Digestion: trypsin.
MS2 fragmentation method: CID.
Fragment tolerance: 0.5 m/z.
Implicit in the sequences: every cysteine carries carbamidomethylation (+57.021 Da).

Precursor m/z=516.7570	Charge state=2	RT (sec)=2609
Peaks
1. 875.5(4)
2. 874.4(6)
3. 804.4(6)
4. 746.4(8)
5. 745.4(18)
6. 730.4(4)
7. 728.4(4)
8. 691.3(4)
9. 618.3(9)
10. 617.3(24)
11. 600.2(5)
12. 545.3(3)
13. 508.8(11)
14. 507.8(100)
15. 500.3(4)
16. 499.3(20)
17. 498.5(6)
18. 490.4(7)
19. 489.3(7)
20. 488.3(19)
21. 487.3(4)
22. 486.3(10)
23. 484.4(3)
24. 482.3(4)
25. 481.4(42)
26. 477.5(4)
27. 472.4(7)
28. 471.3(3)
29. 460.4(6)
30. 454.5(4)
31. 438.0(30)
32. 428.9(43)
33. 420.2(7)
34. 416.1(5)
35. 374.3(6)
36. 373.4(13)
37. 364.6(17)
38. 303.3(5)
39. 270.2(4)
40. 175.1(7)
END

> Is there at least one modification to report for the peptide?
No reportable modification.

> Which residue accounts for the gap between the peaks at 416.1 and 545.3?
The gap is 129.2, which matches glutamate (E), residue mass 129.0.

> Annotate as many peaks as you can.
y(1) = 175.1, y(2) = 303.3, y(4) = 488.3, y(5) = 617.3, y(6) = 745.4, y(6)²⁺ = 373.4, y(7) = 874.4, y(7)²⁺ = 438.0, y(8)²⁺ = 481.4, b(4) = 416.1, b(5) = 545.3, b(7) = 730.4, y(4)-NH3 = 471.3, y(5)-NH3 = 600.2, y(6)-NH3 = 728.4, y(7)-H2O²⁺ = 428.9, b(3)-H2O = 270.2, parent-H2O²⁺ = 507.8, y(4) iso1 = 489.3, y(5) iso1 = 618.3, y(6) iso1 = 746.4, y(7) iso1 = 875.5

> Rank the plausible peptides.
ASEQENAKR 99%

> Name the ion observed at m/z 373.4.
m/z 373.4: y(6)²⁺, the last 6 residues (QENAKR), charge 2+.

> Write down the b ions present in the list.
b4, b5 and b7.